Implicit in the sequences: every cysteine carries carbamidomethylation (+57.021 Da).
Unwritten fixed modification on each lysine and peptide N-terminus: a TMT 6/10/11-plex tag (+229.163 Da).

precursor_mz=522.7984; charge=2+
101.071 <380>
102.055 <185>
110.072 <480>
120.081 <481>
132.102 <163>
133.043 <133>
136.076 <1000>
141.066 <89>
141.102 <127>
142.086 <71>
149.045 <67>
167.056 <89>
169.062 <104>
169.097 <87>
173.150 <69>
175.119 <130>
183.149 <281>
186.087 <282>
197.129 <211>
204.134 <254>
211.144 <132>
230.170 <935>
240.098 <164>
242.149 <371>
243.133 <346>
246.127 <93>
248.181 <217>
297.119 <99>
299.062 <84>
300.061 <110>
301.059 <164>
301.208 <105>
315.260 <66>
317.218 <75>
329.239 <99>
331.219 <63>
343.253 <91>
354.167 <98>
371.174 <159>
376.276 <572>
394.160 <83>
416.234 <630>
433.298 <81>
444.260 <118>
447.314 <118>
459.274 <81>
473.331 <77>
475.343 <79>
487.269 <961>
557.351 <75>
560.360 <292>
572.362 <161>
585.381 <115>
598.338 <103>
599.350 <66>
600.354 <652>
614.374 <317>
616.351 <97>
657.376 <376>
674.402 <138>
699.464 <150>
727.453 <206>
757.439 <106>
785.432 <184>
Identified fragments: 132.102 [y1 +L] | 301.208 [b1 +A] | 416.234 [b2 +D] | 487.269 [b3 +A] | 600.354 [b4 +L] | 657.376 [b5 +G] | 785.432 [b6 +Q] | 242.149 [y2-H2O] | 243.133 [y2-NH3] | 459.274 [a3] | 572.362 [a4] | 757.439 [a6] | 101.071 [immonium Q] | 230.170 [whole tag]
Top hit: ADALGQQL (secure)
Molecular formula: C42[13C]4H78N11[15N]O15
Mass error: +0.8 ppm
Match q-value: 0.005
Neutral mass: 1043.582 Da
Peptide ends: one end was not made by the enzyme

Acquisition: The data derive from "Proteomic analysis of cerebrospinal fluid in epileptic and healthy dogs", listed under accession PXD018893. Species: Canis lupus familiaris. The peptides come from proteins digested with trypsin. The instrument used was Q Exactive Plus.